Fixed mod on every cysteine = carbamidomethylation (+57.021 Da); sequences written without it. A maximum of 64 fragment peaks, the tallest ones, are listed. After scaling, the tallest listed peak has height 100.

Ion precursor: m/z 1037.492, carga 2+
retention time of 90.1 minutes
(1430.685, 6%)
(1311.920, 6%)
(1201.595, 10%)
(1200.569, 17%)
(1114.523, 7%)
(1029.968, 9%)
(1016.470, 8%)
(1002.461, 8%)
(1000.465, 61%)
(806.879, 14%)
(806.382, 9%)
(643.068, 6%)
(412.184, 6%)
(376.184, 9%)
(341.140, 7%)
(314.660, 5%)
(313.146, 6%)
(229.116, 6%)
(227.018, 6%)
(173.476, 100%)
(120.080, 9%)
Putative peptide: DLFSPENASLPGMVADEGPK (confidence 90%)
Mods: none; Theoretical neutral mass: 2072.9725 Da; Bonds covered: 5 of 19
Assigned peaks:
1000.47	y10
1200.57	y12
806.38	y16(2+)
229.12	b2
376.18	b3
341.14	int PEN
120.08	imm. F
806.88	y16(2+)+i

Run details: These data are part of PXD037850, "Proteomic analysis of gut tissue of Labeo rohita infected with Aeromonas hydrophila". Organism of origin: Labeo rohita. Recorded for this sample: material: intestine tissue; treatment: vehicle (PBS injection); time: 48 hours post infection. Proteins were cut into peptides with trypsin. Measured on Orbitrap Fusion (HCD).